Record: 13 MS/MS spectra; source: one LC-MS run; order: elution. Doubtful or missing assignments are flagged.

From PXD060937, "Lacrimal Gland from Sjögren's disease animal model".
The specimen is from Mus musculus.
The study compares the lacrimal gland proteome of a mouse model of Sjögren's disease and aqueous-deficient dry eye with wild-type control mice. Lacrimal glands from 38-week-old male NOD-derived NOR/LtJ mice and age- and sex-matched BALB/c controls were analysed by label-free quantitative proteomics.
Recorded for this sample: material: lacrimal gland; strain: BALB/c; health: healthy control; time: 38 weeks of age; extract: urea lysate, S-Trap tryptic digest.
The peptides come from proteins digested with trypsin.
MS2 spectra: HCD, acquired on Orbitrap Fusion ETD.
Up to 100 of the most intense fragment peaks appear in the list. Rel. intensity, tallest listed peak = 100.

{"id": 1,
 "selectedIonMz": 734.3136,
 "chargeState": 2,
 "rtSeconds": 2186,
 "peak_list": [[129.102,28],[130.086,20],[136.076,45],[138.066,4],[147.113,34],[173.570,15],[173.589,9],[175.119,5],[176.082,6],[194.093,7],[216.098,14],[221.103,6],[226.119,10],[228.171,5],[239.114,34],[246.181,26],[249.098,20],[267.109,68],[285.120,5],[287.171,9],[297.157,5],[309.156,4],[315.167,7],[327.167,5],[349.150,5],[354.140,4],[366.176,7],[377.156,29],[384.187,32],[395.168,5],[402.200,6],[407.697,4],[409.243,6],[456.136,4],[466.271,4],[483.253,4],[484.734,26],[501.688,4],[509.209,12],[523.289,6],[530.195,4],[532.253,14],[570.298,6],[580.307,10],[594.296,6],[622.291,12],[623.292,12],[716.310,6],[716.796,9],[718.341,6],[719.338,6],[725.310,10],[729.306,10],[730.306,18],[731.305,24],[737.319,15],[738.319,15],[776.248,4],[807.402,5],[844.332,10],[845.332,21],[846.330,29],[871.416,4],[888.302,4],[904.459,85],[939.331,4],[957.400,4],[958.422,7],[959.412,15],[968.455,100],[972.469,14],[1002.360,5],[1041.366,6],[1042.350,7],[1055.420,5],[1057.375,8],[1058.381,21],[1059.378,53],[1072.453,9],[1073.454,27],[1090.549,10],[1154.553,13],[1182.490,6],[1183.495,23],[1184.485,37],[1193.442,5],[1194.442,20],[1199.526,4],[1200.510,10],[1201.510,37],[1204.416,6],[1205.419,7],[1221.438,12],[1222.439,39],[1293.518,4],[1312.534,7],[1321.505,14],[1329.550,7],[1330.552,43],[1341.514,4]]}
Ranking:
* HEQNIDC[Trioxidation]GGGYVK (90%)
Fragment matches: 147.11 y(1), 246.18 y(2), 409.24 y(3), 466.27 y(4), 523.29 y(5), 580.31 y(6), 731.31 y(7), 846.33 y(8), 959.41 y(9), 1073.45 y(10), 1201.51 y(11), 1330.55 y(12), 267.11 b(2), 395.17 b(3), 509.21 b(4), 622.29 b(5), 737.32 b(6), 888.30 b(7), 1002.36 b(9), 501.69 b(9)++, 1059.38 b(10), 530.20 b(10)++, 1222.44 b(11), 1321.51 b(12), 129.10 y(1)-H2O, 130.09 y(1)-NH3, 228.17 y(2)-H2O, 1183.50 y(11)-H2O, 1184.49 y(11)-NH3, 1312.53 y(12)-H2O, 249.10 b(2)-H2O, 377.16 b(3)-H2O, 1041.37 b(10)-H2O, 1042.35 b(10)-NH3, 1204.42 b(11)-H2O, 1205.42 b(11)-NH3, 239.11 a(2), 594.30 a(5), 1194.44 a(11), 1293.52 a(12), 725.31 precursor-H2O++, 136.08 immonium Y

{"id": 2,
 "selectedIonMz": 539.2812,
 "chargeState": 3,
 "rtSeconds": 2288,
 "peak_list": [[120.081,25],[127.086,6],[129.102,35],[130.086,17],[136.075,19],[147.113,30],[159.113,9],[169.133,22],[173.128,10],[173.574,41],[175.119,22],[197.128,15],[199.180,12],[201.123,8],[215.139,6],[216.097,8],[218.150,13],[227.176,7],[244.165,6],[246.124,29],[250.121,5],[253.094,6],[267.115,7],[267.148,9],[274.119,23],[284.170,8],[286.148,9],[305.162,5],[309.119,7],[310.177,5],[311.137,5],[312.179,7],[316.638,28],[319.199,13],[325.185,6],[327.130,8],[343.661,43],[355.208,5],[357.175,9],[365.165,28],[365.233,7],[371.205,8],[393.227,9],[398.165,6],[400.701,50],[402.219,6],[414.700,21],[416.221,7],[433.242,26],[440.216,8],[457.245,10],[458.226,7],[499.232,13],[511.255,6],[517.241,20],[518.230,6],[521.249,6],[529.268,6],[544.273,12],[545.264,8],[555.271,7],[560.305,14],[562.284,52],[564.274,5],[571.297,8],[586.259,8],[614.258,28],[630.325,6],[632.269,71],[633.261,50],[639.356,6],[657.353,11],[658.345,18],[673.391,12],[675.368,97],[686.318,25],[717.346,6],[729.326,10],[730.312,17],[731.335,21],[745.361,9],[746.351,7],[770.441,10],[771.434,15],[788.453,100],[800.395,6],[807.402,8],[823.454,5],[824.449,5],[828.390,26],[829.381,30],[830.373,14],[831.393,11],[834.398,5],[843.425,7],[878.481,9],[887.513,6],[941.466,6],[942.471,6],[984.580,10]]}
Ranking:
* QYKD[Dehydrated]DPVILENTAK (65%)
* QYKDD[Dehydrated]PVILENTAK (25%)
* something unlisted (10%)
Too few site-determining ions to place the modification firmly.
Fragment matches (top candidate): 147.11 y(1), 218.15 y(2), 319.20 y(3), 433.24 y(4), 562.28 y(5), 675.37 y(6), 788.45 y(7), 887.51 y(8), 984.58 y(9), 517.24 b(4), 632.27 b(5), 316.64 b(5)++, 729.33 b(6), 365.17 b(6)++, 828.39 b(7), 414.70 b(7)++, 129.10 y(1)-H2O, 130.09 y(1)-NH3, 201.12 y(2)-NH3, 544.27 y(5)-H2O, 657.35 y(6)-H2O, 658.35 y(6)-NH3, 770.44 y(7)-H2O, 274.12 b(2)-H2O, 499.23 b(4)-H2O, 250.12 b(4)-H2O++, 614.26 b(5)-H2O, 800.40 a(7), 169.13 PV-CO internal, 197.13 PV internal, 199.18 IL-CO internal, 216.10 NT internal, 227.18 IL internal, 357.18 LEN internal, 458.23 LENT internal, 136.08 immonium Y

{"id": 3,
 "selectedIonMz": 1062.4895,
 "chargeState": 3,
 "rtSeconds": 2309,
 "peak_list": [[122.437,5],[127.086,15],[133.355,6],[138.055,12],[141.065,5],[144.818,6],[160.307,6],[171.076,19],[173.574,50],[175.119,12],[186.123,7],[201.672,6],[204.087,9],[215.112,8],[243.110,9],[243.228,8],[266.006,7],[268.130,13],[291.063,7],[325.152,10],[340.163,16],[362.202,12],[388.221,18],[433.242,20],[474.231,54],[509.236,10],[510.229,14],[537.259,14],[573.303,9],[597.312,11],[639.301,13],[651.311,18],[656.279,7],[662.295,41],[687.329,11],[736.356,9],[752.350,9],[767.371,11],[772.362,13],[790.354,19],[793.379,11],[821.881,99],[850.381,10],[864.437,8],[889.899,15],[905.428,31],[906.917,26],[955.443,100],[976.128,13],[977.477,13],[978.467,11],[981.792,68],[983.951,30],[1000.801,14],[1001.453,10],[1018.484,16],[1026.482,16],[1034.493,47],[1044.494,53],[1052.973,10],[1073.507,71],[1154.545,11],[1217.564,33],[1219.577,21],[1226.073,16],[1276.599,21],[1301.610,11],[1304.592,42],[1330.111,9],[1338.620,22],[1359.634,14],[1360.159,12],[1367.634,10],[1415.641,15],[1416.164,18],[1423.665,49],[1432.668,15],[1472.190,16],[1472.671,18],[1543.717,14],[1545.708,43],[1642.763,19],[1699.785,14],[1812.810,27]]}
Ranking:
* GGAGPP[Oxidation]GPEGGKGP[Oxidation]AGPP[Oxidation]GPP[Oxidation]GASGSP[Oxidation]GLQGMP[Oxidation]GER (65%)
* GGAGPP[Oxidation]GP[Oxidation]EGGKGPAGPP[Oxidation]GPP[Oxidation]GASGSP[Oxidation]GLQGMP[Oxidation]GER (5%)
* something unlisted (30%)
Too few site-determining ions to place the modification firmly.
Fragment matches (top candidate): 175.12 y(1), 474.23 y(4), 662.30 y(6), 790.35 y(7), 1073.51 y(10), 537.26 y(10)++, 1217.56 y(12), 1304.59 y(13), 1432.67 y(15), 1545.71 y(16), 1642.76 y(17), 821.88 y(17)++, 1699.79 y(18), 1812.81 y(19), 906.92 y(19)++, 955.44 y(20)++, 983.95 y(21)++, 1338.62 y(29)++, 1423.67 y(31)++, 1472.19 y(32)++, 1000.80 y(33)+++, 243.11 b(4), 340.16 b(5), 510.23 b(7), 850.38 b(11), 978.47 b(12), 1219.58 b(15), 1276.60 b(16), 687.33 b(17)++, 1543.72 b(19), 772.36 b(19)++, 1415.64 y(15)-NH3, 1330.11 y(29)-NH3++, 509.24 b(13)-H2O++, 171.08 P[Oxidation]G internal, 186.12 GK internal, 268.13 GPP[Oxidation] internal, 325.15 GPP[Oxidation]G internal

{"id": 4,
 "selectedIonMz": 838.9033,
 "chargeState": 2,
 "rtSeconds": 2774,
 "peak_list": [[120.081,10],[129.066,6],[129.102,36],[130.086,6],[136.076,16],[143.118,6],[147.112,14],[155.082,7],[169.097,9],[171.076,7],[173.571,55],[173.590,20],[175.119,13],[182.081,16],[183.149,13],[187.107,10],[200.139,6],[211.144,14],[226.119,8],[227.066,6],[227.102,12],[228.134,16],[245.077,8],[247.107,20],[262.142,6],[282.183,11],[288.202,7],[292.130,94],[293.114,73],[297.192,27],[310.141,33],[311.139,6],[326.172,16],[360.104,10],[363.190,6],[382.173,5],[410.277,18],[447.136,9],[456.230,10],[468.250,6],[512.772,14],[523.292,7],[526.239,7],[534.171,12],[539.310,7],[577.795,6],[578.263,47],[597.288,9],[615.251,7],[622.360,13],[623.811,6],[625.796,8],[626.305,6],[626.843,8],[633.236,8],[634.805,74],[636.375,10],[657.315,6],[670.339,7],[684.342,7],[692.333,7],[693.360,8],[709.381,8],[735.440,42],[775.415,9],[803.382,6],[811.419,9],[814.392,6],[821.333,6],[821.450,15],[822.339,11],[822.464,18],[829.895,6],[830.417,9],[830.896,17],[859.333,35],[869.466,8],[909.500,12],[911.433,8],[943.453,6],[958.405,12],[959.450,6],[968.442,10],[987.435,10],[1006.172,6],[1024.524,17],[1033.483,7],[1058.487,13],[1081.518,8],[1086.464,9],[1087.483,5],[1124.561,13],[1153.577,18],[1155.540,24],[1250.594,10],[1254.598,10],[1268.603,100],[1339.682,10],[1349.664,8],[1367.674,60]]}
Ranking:
* LPAKPEVSSDEDVQY (99%)
Fragment matches: 182.08 y(1), 310.14 y(2), 211.14 b(2), 282.18 b(3), 410.28 b(4), 636.38 b(6), 735.44 b(7), 822.46 b(8), 909.50 b(9), 1024.52 b(10), 512.77 b(10)++, 1153.58 b(11), 1268.60 b(12), 634.81 b(12)++, 1367.67 b(13), 684.34 b(13)++, 292.13 y(2)-H2O, 293.11 y(2)-NH3, 1250.59 b(12)-H2O, 625.80 b(12)-H2O++, 1349.66 b(13)-H2O, 183.15 a(2), 1339.68 a(13), 829.90 precursor-H2O++, 297.19 PAK internal, 326.17 PEV internal, 360.10 DED internal, 447.14 SDED internal, 523.29 PAKPE internal, 622.36 PAKPEV internal, 136.08 immonium Y

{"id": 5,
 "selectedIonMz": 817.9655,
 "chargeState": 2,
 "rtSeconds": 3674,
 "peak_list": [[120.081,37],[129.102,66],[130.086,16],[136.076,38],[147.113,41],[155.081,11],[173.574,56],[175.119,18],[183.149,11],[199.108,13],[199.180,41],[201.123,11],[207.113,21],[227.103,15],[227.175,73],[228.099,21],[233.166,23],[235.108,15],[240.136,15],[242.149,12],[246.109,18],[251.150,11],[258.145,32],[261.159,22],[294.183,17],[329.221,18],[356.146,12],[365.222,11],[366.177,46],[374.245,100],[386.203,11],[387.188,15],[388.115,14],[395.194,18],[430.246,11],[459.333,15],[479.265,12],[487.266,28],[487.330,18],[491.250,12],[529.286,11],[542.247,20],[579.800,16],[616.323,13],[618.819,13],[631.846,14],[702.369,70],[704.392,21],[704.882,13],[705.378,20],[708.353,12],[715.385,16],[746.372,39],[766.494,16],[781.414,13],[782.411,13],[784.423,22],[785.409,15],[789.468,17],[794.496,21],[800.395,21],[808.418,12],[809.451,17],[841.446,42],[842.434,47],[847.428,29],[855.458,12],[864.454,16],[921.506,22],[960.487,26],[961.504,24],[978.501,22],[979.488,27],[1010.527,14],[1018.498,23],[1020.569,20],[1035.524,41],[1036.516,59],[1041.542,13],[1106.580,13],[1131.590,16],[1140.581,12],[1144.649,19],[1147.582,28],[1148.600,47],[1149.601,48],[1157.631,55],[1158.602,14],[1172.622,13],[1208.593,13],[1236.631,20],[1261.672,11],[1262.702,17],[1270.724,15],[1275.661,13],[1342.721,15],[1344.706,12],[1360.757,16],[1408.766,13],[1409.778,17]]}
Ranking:
* LLFILGHGPLT[Dehydrated]SEQK (75%)
* something unlisted (25%)
Fragment matches: 147.11 y(1), 491.25 y(4), 784.42 y(7), 841.45 y(8), 978.50 y(9), 1035.52 y(10), 1148.60 y(11), 1261.67 y(12), 1408.77 y(13), 704.88 y(13)++, 227.18 b(2), 374.25 b(3), 487.33 b(4), 794.50 b(7), 1360.76 b(13), 129.10 y(1)-H2O, 130.09 y(1)-NH3, 258.15 y(2)-NH3, 386.20 y(3)-H2O, 387.19 y(3)-NH3, 960.49 y(9)-H2O, 1018.50 y(10)-NH3, 1131.59 y(11)-NH3, 199.18 a(2), 459.33 a(4), 766.49 a(7), 809.45 precursor-NH3++, 294.18 PLT[Dehydrated] internal, 120.08 immonium F, 705.38 y(13)++ isotope, 1149.60 y(11) isotope, 1409.78 y(13) isotope

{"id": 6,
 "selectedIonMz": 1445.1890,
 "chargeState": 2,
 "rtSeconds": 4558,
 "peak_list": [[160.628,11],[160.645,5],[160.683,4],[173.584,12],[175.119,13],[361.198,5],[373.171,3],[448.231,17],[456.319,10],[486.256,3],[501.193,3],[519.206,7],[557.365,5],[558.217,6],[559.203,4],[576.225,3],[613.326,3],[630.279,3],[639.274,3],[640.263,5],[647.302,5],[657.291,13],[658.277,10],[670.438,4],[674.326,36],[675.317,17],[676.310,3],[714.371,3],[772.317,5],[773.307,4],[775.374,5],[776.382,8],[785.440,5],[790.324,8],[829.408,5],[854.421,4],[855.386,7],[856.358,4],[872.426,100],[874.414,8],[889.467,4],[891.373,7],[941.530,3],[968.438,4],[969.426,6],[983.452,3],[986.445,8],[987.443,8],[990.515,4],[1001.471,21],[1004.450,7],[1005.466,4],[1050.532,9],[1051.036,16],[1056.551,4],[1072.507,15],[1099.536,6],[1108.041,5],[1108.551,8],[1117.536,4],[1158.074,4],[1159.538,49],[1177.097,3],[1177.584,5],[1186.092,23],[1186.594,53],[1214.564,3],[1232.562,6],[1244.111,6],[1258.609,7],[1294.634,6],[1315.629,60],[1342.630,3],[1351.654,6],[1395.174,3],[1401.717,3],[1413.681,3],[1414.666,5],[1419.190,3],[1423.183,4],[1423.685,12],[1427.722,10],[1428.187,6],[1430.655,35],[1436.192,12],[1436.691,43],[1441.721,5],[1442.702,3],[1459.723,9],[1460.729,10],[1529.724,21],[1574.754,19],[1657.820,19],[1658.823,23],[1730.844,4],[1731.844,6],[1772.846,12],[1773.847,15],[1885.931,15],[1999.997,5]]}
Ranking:
* TSNTN[Deamidated]GVDTILDKVDGVSAEPTPESWR (75%)
* TSN[Deamidated]TNGVDTILDKVDGVSAEPTPESWR (20%)
Too few site-determining ions to place the modification firmly.
Fragment matches (top candidate): 175.12 y(1), 361.20 y(2), 448.23 y(3), 674.33 y(5), 775.37 y(6), 872.43 y(7), 1001.47 y(8), 1072.51 y(9), 1159.54 y(10), 1258.61 y(11), 1315.63 y(12), 1430.66 y(13), 1529.72 y(14), 1657.82 y(15), 829.41 y(15)++, 1772.85 y(16), 1885.93 y(17), 1050.53 y(19)++, 1108.04 y(20)++, 1186.09 y(22)++, 519.21 b(5), 576.23 b(6), 790.32 b(8), 891.37 b(9), 1004.45 b(10), 1117.54 b(11), 1232.56 b(12), 1459.72 b(14), 1574.75 b(15), 1730.84 b(17), 854.42 y(7)-H2O, 983.45 y(8)-H2O, 1177.10 y(22)-H2O++, 1177.58 y(22)-NH3++, 501.19 b(5)-H2O, 558.22 b(6)-H2O, 559.20 b(6)-NH3, 657.29 b(7)-H2O, 772.32 b(8)-H2O, 986.45 b(10)-H2O, 1099.54 b(11)-H2O, 1214.56 b(12)-H2O, 1441.72 b(14)-H2O, 1442.70 b(14)-NH3, 1436.19 precursor-H2O++, 1436.69 precursor-NH3++, 373.17 TN[Deamidated]GV internal, 987.44 b(10)-H2O isotope, 1051.04 y(19)++ isotope, 1108.55 y(20)++ isotope, 1186.59 y(22)++ isotope, 1460.73 b(14) isotope, 1658.82 y(15) isotope, 1731.84 b(17) isotope, 1773.85 y(16) isotope

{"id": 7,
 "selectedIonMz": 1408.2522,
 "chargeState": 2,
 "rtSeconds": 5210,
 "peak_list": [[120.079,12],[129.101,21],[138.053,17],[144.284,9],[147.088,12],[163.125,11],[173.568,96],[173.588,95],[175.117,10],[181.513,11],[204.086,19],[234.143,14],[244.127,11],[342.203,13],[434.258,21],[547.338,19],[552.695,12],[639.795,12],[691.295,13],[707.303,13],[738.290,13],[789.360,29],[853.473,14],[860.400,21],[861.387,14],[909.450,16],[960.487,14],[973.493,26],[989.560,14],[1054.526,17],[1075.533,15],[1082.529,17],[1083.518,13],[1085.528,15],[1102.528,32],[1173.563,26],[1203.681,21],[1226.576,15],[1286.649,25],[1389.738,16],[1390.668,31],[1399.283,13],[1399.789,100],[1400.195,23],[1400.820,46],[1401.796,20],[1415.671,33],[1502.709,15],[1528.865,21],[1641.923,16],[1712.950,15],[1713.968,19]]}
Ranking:
* LTDKSEDALEALEPVLTSQNILSISK picked at isotope +1 (90%)
Fragment matches: 234.14 y(2), 434.26 y(4), 547.34 y(5), 989.56 y(9), 1203.68 y(11), 1399.79 y(13), 1528.87 y(14), 1641.92 y(15), 1712.95 y(16), 789.36 b(7), 860.40 b(8), 973.49 b(9), 1102.53 b(10), 1173.56 b(11), 1286.65 b(12), 1415.67 b(13), 129.10 y(1)-H2O, 1713.97 y(16) isotope

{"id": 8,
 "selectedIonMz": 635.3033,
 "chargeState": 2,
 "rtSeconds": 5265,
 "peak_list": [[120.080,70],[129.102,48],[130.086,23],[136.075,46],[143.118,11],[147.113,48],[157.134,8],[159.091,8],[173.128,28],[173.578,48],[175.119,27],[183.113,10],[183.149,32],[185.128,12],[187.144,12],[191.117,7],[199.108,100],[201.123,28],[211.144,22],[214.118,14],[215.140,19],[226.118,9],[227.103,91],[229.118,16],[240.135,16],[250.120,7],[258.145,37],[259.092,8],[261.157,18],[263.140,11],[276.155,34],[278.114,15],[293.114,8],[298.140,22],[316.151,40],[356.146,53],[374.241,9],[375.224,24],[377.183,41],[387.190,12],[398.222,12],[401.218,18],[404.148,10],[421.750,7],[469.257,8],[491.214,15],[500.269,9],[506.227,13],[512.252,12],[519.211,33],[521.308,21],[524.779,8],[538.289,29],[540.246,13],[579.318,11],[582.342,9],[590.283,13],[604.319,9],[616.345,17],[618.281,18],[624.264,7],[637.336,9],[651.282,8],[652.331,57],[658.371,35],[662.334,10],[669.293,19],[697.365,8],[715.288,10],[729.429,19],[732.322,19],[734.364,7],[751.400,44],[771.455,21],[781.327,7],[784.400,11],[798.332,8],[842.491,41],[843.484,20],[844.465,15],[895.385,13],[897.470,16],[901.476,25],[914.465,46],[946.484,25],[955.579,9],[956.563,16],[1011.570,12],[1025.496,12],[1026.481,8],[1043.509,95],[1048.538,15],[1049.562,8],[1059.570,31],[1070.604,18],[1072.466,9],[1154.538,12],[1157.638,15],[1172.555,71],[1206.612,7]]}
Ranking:
* PEEYVNYVEK (99%)
Fragment matches: 147.11 y(1), 276.16 y(2), 375.22 y(3), 538.29 y(4), 652.33 y(5), 751.40 y(6), 914.47 y(7), 1043.51 y(8), 1172.56 y(9), 227.10 b(2), 356.15 b(3), 519.21 b(4), 618.28 b(5), 732.32 b(6), 895.39 b(7), 129.10 y(1)-H2O, 130.09 y(1)-NH3, 258.15 y(2)-H2O, 1025.50 y(8)-H2O, 1026.48 y(8)-NH3, 1154.54 y(9)-H2O, 715.29 b(6)-NH3, 199.11 a(2), 491.21 a(4), 590.28 a(5), 201.12 VE-CO internal, 214.12 VN internal, 229.12 VE internal, 250.12 NY-CO internal, 259.09 EE internal, 263.14 YV internal, 278.11 NY internal, 293.11 EY internal, 377.18 YVN internal, 506.23 EYVN internal, 540.25 YVNY internal, 136.08 immonium Y

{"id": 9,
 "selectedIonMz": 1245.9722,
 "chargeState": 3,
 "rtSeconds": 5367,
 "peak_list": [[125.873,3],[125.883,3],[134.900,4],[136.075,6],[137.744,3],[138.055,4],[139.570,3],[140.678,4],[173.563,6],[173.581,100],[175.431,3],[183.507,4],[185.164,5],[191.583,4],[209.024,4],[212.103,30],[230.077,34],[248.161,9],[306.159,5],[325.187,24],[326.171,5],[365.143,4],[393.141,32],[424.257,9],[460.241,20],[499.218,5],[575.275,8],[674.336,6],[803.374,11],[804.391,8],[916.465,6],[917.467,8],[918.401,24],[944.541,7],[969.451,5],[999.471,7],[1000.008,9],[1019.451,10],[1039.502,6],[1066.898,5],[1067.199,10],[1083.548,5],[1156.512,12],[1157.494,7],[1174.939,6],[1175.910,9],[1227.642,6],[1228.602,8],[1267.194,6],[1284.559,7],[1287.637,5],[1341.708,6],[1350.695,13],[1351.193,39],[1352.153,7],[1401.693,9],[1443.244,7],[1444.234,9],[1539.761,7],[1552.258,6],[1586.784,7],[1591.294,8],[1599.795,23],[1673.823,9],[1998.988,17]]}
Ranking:
* VIPNLPSEGQPALVEIHSLETLLQHTPEQEEMR picked at isotope +1 (90%)
Fragment matches: 306.16 y(2), 918.40 y(7), 1019.45 y(8), 1156.51 y(9), 1284.56 y(10), 1039.50 y(17)++, 1350.70 y(23)++, 1443.24 y(25)++, 1599.80 y(28)++, 424.26 b(4), 1341.71 y(23)-H2O++, 1591.29 y(28)-NH3++, 185.16 a(2), 1351.19 y(23)++ isotope

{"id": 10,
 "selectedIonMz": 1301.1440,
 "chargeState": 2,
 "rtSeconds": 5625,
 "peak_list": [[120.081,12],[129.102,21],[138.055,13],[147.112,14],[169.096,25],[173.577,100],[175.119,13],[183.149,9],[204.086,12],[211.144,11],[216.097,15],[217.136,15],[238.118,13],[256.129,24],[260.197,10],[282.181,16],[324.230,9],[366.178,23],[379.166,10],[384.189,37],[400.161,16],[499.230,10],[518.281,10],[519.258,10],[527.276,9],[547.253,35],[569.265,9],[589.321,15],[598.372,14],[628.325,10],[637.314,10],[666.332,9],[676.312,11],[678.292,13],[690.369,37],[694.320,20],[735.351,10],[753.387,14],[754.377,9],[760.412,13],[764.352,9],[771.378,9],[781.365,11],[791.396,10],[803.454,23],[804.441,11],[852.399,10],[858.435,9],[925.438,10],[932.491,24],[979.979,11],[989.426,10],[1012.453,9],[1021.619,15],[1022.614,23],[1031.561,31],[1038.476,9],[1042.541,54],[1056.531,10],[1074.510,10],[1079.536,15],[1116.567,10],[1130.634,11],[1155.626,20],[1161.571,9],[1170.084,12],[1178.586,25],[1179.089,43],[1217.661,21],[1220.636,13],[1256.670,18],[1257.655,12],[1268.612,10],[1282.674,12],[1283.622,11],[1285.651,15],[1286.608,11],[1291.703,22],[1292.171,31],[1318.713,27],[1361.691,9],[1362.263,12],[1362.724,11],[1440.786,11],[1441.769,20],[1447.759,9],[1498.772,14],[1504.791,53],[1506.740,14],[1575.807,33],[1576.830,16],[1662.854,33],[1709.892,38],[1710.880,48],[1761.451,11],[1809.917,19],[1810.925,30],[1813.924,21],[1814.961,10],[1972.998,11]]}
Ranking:
* MIPASQYFSAGETSVVELTAEELK picked at isotope +1 (99%)
Fragment matches: 147.11 y(1), 260.20 y(2), 518.28 y(4), 589.32 y(5), 690.37 y(6), 803.45 y(7), 932.49 y(8), 1031.56 y(9), 1130.63 y(10), 1217.66 y(11), 1318.71 y(12), 1447.76 y(13), 1504.79 y(14), 1575.81 y(15), 1662.85 y(16), 1809.92 y(17), 1973.00 y(18), 1178.59 y(22)++, 628.33 b(6), 129.10 y(1)-H2O, 1170.08 y(22)-NH3++, 217.14 a(2), 216.10 SAG internal, 238.12 PAS-H2O internal, 256.13 PAS internal, 282.18 IPA internal, 379.17 SQY internal, 384.19 PASQ internal, 547.25 PASQY internal, 694.32 PASQYF internal, 120.08 immonium F, 1179.09 y(22)++ isotope, 1810.93 y(17) isotope

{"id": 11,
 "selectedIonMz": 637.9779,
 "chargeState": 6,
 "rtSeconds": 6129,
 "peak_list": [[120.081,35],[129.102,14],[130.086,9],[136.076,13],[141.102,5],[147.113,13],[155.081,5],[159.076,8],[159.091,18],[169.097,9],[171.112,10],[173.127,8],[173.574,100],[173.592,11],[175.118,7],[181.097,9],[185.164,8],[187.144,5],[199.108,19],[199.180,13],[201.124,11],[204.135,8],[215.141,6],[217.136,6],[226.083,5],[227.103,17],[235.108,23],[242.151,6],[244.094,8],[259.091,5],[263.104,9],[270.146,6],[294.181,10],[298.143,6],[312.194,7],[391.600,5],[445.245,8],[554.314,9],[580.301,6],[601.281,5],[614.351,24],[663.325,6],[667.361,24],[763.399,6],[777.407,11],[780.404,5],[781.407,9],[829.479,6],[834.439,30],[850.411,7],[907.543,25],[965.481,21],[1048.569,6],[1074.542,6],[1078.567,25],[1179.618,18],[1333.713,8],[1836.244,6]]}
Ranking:
* DFETLENWMLQTLNEEPATPEPEAEPPRAPELK picked at isotope +1 (55%)
* something unlisted (45%)
Fragment matches: 147.11 y(1), 907.54 y(8), 554.31 y(10)++, 1333.71 y(12), 667.36 y(12)++, 445.25 y(12)+++, 780.40 y(14)++, 263.10 b(2), 129.10 y(1)-H2O, 130.09 y(1)-NH3, 235.11 a(2), 270.15 PAT internal, 298.14 EPA internal, 120.08 immonium F, 159.09 immonium W

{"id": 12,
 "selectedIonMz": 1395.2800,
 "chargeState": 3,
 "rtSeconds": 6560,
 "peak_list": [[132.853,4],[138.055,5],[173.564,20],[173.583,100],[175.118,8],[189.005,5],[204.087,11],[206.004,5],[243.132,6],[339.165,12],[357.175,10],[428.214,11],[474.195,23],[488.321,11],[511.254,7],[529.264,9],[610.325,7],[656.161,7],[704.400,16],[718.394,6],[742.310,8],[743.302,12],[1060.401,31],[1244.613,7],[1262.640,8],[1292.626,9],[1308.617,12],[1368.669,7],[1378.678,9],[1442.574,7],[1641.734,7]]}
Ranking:
* SRDN[Deamidated]GPDGMEPEGVIESNWNEIVDSFDDM[Oxidation]NLSESLLR (40%)
* SRDN[Deamidated]GPDGMEPEGVIESNW[Oxidation]NEIVDSFDDMNLSESLLR (10%)
* SRDN[Deamidated]GPDGMEP[Oxidation]EGVIESNWNEIVDSFDDMNLSESLLR (10%)
* something unlisted (40%)
Too few site-determining ions to place the modification firmly.
Fragment matches (top candidate): 175.12 y(1), 488.32 y(4), 704.40 y(6), 1308.62 y(11), 474.20 b(4), 743.30 b(7), 1060.40 b(10), 1442.57 b(14), 1244.61 y(11)-CH4SO, 339.17 NEI-H2O internal, 357.18 NEI internal

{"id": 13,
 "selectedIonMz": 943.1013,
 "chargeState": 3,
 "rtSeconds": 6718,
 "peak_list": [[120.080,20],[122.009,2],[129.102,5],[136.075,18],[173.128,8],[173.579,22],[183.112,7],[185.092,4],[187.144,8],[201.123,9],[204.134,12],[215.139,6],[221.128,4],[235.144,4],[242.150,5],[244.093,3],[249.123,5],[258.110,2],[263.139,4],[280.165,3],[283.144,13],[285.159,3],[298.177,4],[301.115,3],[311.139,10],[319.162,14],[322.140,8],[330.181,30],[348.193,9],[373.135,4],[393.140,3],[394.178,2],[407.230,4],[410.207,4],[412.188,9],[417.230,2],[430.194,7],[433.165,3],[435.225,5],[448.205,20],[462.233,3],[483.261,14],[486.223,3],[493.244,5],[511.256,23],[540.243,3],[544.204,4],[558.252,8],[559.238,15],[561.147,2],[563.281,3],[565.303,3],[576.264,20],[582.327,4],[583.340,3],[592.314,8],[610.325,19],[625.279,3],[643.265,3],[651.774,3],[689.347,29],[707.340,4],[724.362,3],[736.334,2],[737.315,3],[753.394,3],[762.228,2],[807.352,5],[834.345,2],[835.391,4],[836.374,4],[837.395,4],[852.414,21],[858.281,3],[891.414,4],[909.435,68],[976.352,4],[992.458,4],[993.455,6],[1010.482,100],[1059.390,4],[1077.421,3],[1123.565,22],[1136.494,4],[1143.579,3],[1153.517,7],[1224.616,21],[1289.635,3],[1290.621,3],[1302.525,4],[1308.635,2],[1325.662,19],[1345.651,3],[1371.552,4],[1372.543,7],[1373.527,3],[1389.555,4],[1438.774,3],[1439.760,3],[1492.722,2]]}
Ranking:
* VTFYVNEN[Deamidated]GQC[Methylthio]SLTTITGYLQEDGK (75%)
* VTFYVNENGQ[Deamidated]C[Methylthio]SLTTITGYLQEDGK (5%)
* something unlisted (20%)
Too few site-determining ions to place the modification firmly.
Fragment matches (top candidate): 204.13 y(2), 319.16 y(3), 448.21 y(4), 576.26 y(5), 689.35 y(6), 852.41 y(7), 909.44 y(8), 1010.48 y(9), 1123.57 y(10), 1224.62 y(11), 1325.66 y(12), 201.12 b(2), 348.19 b(3), 511.26 b(4), 610.33 b(5), 724.36 b(6), 1153.52 b(10), 1302.53 b(11), 1389.56 b(12), 129.10 y(1)-H2O, 430.19 y(4)-H2O, 558.25 y(5)-H2O, 559.24 y(5)-NH3, 993.46 y(9)-NH3, 1308.64 y(12)-NH3, 183.11 b(2)-H2O, 330.18 b(3)-H2O, 493.24 b(4)-H2O, 592.31 b(5)-H2O, 707.34 b(6)-NH3, 1136.49 b(10)-NH3, 173.13 a(2), 483.26 a(4), 582.33 a(5), 187.14 LT-CO internal, 215.14 LT internal, 221.13 TF-CO internal, 235.14 YV-CO internal, 242.15 LQ internal, 244.09 NE internal, 249.12 TF internal, 258.11 QE internal, 263.14 YV internal, 283.14 FY-CO internal, 301.12 N[Deamidated]GQ internal, 311.14 FY internal, 322.14 TGY internal, 373.14 QED internal, 394.18 TFY-H2O internal, 410.21 FYV internal, 412.19 TFY internal, 435.23 ITGY internal, 462.23 GYLQ internal, 486.22 LQED internal, 120.08 immonium F, 136.08 immonium Y